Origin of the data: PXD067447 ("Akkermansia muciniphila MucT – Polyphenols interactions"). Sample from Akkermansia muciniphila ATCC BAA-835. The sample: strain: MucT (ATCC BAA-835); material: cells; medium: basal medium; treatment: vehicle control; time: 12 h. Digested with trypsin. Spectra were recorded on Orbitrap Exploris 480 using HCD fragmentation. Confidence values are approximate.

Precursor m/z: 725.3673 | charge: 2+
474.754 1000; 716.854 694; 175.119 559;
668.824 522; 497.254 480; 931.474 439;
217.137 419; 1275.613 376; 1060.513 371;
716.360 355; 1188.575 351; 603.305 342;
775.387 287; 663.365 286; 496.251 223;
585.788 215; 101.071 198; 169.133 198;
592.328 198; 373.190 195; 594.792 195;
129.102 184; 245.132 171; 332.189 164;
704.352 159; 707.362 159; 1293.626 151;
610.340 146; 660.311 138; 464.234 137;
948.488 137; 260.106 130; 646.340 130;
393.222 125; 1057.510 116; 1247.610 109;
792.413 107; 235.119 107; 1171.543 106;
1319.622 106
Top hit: IMQEGVENRFAR
How sure: 99%
Other contenders: none close
PTMs: none; Molecular formula: C61H100N20O19S; Theoretical neutral mass: 1448.7194 Da; Share of listed intensity explained: 73%; Bond coverage: 8 of 11; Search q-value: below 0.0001; Source protein: Alanine--glyoxylate transaminase (Amuc_0703, B2UQ05); Protein positions: 253-264; Taxon: Akkermansia muciniphila; Neutral mass: 1448.720 Da; Order not shown by the fragments: G5-V6, N8-R9, F10-A11
Matched peaks: 101.071 -> Q immonium; 175.119 -> y1; 217.137 -> a2; 245.132 -> b2; 260.106 -> int MQ; 373.190 -> b3; 393.222 -> y3; 474.754 -> y8(2+); 594.792 -> y10-NH3(2+); 603.305 -> y10(2+); 646.340 -> y5-NH3; 660.311 -> y11-NH3(2+); 663.365 -> y5; 668.824 -> y11(2+); 716.360 -> precursor-H2O(2+); 716.854 -> precursor-NH3(2+); 775.387 -> y6-NH3; 792.413 -> y6; 931.474 -> y8-NH3; 1057.510 -> b9; 1060.513 -> y9-NH3; 1188.575 -> y10-NH3; 1275.613 -> b11; 1319.622 -> y11-NH3